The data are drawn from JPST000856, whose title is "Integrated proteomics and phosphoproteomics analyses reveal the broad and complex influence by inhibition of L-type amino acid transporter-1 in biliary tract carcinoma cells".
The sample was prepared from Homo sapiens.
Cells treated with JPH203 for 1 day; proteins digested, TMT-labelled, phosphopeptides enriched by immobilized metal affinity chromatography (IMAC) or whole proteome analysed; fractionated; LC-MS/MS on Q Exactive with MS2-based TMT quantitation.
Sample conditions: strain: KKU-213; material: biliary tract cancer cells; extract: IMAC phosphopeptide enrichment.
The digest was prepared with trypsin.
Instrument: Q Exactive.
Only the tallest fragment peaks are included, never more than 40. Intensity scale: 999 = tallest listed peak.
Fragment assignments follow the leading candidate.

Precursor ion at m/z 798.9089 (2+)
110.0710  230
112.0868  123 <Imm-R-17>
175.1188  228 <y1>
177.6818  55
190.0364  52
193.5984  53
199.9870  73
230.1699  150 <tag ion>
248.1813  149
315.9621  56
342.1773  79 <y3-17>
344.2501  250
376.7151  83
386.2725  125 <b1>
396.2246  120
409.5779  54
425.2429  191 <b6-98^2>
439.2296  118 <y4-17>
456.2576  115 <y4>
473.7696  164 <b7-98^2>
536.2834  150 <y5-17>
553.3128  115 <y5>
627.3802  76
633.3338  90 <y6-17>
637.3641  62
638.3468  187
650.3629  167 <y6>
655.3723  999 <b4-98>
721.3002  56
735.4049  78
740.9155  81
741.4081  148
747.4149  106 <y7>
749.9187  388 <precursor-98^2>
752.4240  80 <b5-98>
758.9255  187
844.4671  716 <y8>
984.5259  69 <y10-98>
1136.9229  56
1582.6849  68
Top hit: (tmt)-REGT(ph)PPPPPPSR
Probability: 99%
Close rivals: none close
PTMs: a TMT 6/10/11-plex tag on the N-terminus and phosphorylation on T4 | Molecular formula: C64[13C]4H111N19[15N]O22P | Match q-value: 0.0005 | Protein: Nuclear receptor corepressor 2 (NCOR2, Q9Y618) | Organism: Homo sapiens | Precursor neutral mass: 1595.803 Da